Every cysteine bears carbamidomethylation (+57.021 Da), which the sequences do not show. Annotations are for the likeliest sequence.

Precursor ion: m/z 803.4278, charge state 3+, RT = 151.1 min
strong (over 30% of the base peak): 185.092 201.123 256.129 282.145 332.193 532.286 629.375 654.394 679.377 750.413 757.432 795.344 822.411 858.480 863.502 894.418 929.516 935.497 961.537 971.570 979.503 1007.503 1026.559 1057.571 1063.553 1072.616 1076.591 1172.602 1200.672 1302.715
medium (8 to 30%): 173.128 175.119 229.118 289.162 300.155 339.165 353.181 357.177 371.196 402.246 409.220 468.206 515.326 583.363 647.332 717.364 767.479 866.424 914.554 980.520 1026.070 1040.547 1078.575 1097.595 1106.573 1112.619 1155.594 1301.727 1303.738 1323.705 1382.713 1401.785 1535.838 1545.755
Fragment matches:
y7+ 750.41
y9+ 1026.56
b10+ 1063.55
b9+ 935.50
y6+ 679.38
y8+ 863.50
b8+ 822.41
b2+ 201.12
b10++ 532.29
y3+ 332.19
a2+ 173.13
b13+ 1382.71
y10+ 1097.60
b12-H2O++ 647.33
b14+ 1545.76
Peptide call: SLDNVHGVLQFTAYIASFINAK (0.90)
Molecular formula: C111H170N28O32 | Calculated monoisotopic mass: 2407.2536 Da | Precursor error: +3.3 ppm | Explained intensity: 26% | Bonds covered: 10 of 21 | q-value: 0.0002 | Protein match: Microtubule-associated protein futsch,Electromotor neuron-associated protein 2 (MEDL_48354, A0A8S3TQ29) | Residues: 197-218 | Measured neutral mass: 2407.262 Da | Order taken from the database: S1-L2, D3-V8, F11-T12, S17-I19, N20-K22
Probable co-eluting peptide: EVAAFAQFGSDLDQATQNLLNR [z=3] - y1+ 175.12, b2+ 229.12, y2+ 289.16, b3+ 300.16, y3+ 402.25, y4+ 515.33, y5+ 629.38, y6+ 757.43, y7+ 858.48, y8+ 929.52, y9+ 1057.57, y10+ 1172.60

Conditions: The sample was obtained from Mytilus edulis. Sample conditions: material: digestive gland mitochondria; extract: phosphoprotein enrichment; treatment: hypoxia-reoxygenation (10 min anoxia, 15 min reoxygenation). Proteins were proteolysed with trypsin. Spectra from Q Exactive.